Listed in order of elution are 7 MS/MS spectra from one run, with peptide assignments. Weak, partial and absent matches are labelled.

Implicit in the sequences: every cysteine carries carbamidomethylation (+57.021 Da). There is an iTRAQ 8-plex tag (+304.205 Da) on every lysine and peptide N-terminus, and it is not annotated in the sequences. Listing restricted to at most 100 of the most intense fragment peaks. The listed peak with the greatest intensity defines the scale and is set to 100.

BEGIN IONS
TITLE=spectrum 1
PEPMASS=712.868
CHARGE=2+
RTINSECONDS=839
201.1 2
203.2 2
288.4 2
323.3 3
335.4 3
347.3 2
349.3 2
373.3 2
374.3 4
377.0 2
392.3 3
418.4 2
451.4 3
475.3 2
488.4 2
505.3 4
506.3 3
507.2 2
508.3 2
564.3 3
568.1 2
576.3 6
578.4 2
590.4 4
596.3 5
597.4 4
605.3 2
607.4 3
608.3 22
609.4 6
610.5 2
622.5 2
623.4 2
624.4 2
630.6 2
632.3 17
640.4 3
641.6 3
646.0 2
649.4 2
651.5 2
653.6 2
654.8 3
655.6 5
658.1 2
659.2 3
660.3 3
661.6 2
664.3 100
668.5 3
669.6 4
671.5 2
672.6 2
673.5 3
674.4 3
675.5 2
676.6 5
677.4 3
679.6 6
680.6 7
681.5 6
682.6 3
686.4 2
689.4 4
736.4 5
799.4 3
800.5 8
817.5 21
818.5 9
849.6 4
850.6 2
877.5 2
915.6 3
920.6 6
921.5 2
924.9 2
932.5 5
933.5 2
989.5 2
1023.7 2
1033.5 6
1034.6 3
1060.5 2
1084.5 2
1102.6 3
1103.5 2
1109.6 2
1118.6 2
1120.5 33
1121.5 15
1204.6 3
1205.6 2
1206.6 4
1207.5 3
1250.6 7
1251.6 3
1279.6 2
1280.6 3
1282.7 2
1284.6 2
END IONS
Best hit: no confident match
Neutral mass: 1423.721 Da

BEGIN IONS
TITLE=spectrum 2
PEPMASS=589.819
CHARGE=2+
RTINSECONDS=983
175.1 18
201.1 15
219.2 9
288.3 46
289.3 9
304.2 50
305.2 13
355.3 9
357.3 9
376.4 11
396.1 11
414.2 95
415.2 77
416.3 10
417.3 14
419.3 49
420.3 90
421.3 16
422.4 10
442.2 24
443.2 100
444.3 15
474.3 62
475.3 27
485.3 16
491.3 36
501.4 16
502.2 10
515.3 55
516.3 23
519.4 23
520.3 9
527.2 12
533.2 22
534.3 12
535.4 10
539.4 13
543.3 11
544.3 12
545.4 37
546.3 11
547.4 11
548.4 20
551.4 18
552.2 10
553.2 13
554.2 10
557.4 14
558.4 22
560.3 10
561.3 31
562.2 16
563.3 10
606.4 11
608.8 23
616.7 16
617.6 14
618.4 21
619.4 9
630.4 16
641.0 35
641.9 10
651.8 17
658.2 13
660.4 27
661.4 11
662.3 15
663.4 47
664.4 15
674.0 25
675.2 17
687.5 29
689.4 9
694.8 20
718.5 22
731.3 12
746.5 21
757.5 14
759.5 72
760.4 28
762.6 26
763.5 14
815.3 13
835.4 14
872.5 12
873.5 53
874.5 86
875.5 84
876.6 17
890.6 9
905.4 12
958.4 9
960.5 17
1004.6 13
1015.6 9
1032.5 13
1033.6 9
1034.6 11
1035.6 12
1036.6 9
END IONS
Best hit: unassigned
Neutral mass: 1177.623 Da

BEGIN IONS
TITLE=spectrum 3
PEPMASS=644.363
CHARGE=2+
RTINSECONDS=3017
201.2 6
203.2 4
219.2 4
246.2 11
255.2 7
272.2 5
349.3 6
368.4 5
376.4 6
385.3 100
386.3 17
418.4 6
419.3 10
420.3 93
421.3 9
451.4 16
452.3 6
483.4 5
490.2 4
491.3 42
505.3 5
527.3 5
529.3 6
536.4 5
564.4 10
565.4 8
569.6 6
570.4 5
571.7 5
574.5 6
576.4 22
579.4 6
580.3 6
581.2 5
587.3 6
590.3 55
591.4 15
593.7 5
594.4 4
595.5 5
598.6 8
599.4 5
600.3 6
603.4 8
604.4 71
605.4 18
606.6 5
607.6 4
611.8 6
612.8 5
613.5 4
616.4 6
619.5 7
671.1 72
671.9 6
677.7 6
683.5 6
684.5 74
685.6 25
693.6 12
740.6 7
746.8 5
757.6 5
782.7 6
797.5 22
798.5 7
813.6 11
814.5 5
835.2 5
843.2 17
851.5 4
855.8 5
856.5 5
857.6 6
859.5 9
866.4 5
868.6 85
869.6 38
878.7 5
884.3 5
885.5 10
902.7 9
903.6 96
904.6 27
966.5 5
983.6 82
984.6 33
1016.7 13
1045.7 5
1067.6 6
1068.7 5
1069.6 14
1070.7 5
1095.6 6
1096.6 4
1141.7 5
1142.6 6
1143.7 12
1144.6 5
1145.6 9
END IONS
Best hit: DALPSDLPR 99%
Share of listed intensity explained: 53%; Protein match: Nuclear receptor coactivator 7 (Ncoa7, F1LWN1); Neutral mass: 1286.711 Da; Residues whose order the peaks leave open: S5-D6, P8-R9
Peak identities: y2 = 272.2 | y3 = 385.3 | y5 = 587.3 | y6 = 684.5 | y7 = 797.5 | y8 = 868.6 | b1 = 420.3 | b2 = 491.3 | b3 = 604.4 | b6 = 903.6 | b7 = 1016.7 | y2-NH3 = 255.2 | y8-NH3 = 851.5 | b4-H2O = 683.5 | b6-H2O = 885.5 | b8-H2O = 1095.6 | a3 = 576.4 | y3 M+1 = 386.3 | b1 M+1 = 421.3 | b3 M+1 = 605.4 | y6 M+1 = 685.6 | y7 M+1 = 798.5 | y8 M+1 = 869.6 | b6 M+1 = 904.6 | b8-H2O M+1 = 1096.6

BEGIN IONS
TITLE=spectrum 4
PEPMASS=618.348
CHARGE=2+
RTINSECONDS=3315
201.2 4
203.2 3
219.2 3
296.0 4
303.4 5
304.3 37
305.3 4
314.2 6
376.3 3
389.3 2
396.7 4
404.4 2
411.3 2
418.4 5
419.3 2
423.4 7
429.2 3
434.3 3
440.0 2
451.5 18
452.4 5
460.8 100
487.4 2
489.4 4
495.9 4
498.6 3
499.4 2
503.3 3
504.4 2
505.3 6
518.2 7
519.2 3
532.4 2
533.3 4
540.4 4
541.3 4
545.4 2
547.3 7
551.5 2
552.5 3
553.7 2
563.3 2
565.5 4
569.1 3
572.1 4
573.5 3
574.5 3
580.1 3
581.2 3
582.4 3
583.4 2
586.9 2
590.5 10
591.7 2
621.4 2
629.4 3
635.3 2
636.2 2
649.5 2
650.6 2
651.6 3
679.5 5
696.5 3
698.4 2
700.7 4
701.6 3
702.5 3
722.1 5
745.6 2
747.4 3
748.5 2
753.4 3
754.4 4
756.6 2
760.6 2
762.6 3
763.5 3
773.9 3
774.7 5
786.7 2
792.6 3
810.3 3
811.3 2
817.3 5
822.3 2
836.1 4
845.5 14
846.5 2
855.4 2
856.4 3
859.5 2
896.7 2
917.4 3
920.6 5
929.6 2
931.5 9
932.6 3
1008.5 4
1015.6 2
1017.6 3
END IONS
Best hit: ELVQASER 50%
Neutral mass: 1234.681 Da
Peak identities: y2 = 304.3 | y5 = 590.5 | b1 = 434.3 | b4 = 774.7 | b5 = 845.5 | b4-H2O = 756.6 | b5 M+1 = 846.5

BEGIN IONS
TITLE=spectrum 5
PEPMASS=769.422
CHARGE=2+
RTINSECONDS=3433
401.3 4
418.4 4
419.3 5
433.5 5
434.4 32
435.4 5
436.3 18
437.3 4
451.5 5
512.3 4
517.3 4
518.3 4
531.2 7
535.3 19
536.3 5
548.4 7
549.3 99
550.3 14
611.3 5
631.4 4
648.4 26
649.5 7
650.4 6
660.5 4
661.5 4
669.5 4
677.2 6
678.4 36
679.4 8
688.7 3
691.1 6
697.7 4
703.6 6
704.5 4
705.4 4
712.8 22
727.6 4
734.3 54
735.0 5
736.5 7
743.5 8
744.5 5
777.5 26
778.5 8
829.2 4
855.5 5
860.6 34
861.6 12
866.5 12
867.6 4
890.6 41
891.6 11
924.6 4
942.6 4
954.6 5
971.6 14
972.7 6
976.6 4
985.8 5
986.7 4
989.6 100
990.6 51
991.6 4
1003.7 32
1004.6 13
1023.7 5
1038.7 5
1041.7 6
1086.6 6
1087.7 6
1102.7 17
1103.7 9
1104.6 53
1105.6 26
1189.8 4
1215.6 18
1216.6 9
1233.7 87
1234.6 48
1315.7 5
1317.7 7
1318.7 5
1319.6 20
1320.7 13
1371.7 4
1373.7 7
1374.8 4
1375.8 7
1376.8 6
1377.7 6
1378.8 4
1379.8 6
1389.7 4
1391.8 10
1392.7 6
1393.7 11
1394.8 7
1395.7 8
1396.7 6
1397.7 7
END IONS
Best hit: EDEVLLVSSSR 99%
Share of listed intensity explained: 57%; Neutral mass: 1536.829 Da; Residues whose order the peaks leave open: S9-R11
Peak identities: y4 = 436.3 | y5 = 535.3 | y6 = 648.4 | y8 = 860.6 | y9 = 989.6 | y10 = 1104.6 | b1 = 434.4 | b2 = 549.3 | b3 = 678.4 | b4 = 777.5 | b5 = 890.6 | b6 = 1003.7 | b7 = 1102.7 | b8 = 1189.8 | y4-H2O = 418.4 | y4-NH3 = 419.3 | y5-H2O = 517.3 | y6-NH3 = 631.4 | y7-H2O = 743.5 | y9-H2O = 971.6 | y10-H2O = 1086.6 | b3-H2O = 660.5 | b1 M+1 = 435.4 | y4 M+1 = 437.3 | y5 M+1 = 536.3 | b2 M+1 = 550.3 | y6 M+1 = 649.5 | b3 M+1 = 679.4 | b4 M+1 = 778.5 | y8 M+1 = 861.6 | b5 M+1 = 891.6 | y9 M+1 = 990.6 | b6 M+1 = 1004.6 | b7 M+1 = 1103.7 | y10 M+1 = 1105.6

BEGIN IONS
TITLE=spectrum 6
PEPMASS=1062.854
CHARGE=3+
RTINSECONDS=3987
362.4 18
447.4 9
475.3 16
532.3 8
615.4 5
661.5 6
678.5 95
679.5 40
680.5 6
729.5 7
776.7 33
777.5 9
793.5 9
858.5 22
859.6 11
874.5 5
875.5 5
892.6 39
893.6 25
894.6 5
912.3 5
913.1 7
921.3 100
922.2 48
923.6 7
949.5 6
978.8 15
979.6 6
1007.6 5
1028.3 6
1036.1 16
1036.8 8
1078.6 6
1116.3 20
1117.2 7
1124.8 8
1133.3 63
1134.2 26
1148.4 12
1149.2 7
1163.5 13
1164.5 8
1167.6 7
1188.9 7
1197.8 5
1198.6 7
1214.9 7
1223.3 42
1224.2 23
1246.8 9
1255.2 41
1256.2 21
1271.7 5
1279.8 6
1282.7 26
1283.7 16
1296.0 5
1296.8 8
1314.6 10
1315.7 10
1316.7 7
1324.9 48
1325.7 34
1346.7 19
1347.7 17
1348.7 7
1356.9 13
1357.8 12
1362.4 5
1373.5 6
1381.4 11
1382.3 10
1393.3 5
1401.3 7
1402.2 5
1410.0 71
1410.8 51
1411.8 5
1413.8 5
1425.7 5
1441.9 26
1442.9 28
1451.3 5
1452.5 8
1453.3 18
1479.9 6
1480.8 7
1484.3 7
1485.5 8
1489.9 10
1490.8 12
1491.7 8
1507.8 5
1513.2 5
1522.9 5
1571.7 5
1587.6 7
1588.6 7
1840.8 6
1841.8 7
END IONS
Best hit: GIGM[Oxidation]NEPLVDCEGYPRADVDLYQVR 99%
Share of listed intensity explained: 34%; Protein match: 26S proteasome non-ATPase regulatory subunit 9 (Psmd9, Q9WTV5); Neutral mass: 3185.540 Da; Residues whose order the peaks leave open: M4-E6, P7-V9, C11-E12, G13-R16, V19-D20, L21-Y22, Q23-R25
Peak identities: y5 = 678.5 | y7 = 892.6 | y8 = 1007.6 | y9 = 1078.6 | y13++ = 776.7 | y15 = 1840.8 | y15++ = 921.3 | y16++ = 978.8 | y19++ = 1133.3 | y23++ = 1356.9 | b1 = 362.4 | b2 = 475.3 | b3 = 532.3 | b10 = 1346.7 | b18++ = 1148.4 | b22++ = 1393.3 | y7-H2O = 874.5 | b11-NH3 = 1489.9 | a2 = 447.4 | y6 or b5 = 793.5 | y7 M+1 = 893.6 | b10 M+1 = 1347.7 | y15 M+1 = 1841.8

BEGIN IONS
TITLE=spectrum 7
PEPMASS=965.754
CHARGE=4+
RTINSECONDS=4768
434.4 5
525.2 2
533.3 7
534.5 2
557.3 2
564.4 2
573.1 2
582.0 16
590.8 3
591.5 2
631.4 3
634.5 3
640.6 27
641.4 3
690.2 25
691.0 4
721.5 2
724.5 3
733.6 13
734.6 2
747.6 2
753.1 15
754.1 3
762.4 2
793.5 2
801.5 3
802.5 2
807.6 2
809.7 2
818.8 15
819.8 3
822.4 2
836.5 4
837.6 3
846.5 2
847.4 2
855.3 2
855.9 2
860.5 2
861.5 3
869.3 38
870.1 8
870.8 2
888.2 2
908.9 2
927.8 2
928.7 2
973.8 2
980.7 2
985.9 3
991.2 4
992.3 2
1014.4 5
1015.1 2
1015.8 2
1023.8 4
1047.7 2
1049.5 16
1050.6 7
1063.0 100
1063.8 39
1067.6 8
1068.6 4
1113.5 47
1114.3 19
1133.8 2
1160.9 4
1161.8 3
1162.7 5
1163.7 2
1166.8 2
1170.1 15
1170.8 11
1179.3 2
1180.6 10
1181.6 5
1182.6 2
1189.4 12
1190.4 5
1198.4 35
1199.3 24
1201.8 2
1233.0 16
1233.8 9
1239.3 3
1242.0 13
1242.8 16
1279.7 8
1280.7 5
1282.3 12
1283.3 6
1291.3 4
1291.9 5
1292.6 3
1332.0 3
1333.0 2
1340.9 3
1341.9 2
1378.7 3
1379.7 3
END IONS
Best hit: EVTSDSGSIVVSGLTPGVEYTYTIQVLRDGQER 99%
Share of listed intensity explained: 52%; Protein match: Fibronectin (Fn1, P04937); Neutral mass: 3858.987 Da; Residues whose order the peaks leave open: S4-D5, S6-S8, P16-R33
Peak identities: y18++ = 1063.0 | y19++ = 1113.5 | y20++ = 1170.1 | y21++ = 1198.4 | y22++ = 1242.0 | y23++ = 1291.3 | y24++ = 1340.9 | b1 = 434.4 | b2 = 533.3 | b3 = 634.5 | b5 = 836.5 | b8 = 1067.6 | b9 = 1180.6 | b10 = 1279.7 | b10++ = 640.6 | b11 = 1378.7 | b12++ = 733.6 | b15++ = 869.3 | y21-H2O++ = 1189.4 | y23-H2O++ = 1282.3 | b8-H2O = 1049.5 | b2 M+1 = 534.5 | b8-H2O M+1 = 1050.6 | b8 M+1 = 1068.6 | b9 M+1 = 1181.6 | b10 M+1 = 1280.7

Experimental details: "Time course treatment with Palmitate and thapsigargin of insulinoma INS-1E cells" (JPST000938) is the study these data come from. Species: Rattus rattus. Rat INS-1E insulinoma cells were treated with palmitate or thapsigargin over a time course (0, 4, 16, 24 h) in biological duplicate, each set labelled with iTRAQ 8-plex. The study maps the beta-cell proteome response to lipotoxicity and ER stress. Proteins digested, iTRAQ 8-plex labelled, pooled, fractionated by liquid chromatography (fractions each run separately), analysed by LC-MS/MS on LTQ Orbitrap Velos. Experimental condition: material: INS-1E insulinoma cells; strain: INS-1E. The proteins had been digested by trypsin. The mass spectrometer used was LTQ Orbitrap Velos, with CID as the fragmentation method. Fragment masses are of low resolution, good to about 0.5 m/z.